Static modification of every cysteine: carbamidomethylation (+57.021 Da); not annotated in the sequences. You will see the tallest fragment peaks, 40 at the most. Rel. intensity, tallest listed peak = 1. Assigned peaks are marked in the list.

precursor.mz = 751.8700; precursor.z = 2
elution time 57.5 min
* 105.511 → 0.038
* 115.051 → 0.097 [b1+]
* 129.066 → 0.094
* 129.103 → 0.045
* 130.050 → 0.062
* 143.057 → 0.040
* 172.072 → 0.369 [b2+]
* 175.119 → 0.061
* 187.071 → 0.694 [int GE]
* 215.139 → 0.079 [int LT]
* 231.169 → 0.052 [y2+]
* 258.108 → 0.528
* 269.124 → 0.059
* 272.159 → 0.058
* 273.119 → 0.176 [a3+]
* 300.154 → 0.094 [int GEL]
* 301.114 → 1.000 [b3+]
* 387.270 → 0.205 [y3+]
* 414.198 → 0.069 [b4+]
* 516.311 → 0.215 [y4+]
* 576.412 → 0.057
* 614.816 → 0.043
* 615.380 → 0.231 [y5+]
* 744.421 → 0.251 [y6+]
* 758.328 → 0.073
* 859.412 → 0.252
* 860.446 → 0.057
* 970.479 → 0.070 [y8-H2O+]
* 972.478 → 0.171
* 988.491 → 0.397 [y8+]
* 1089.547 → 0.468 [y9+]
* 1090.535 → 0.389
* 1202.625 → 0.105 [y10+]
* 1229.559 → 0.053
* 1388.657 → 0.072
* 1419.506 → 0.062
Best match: (+43.01)-AGELTEDEVERVI
Confidence: high
Mass error: -0.4 ppm
Intensity explained: 67%
Backbone bonds with an ion: 10 of 12
Source protein: Small ribosomal subunit protein uS13 (RPS18, P62269)
Protein positions: 56-68
Protein's organism: Homo sapiens
Observed mass: 1501.725 Da
Residues whose order the peaks leave open: E6-D7, V12-I13

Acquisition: Sample: Homo sapiens. Experimental condition: material: lung tissue; clinical group: lung squamous cell carcinoma tumor; method: label-free LC-MS/MS, Q Exactive, basic reversed-phase fractionation; fraction: bRPLC fraction 08. The method of fragmentation was HCD.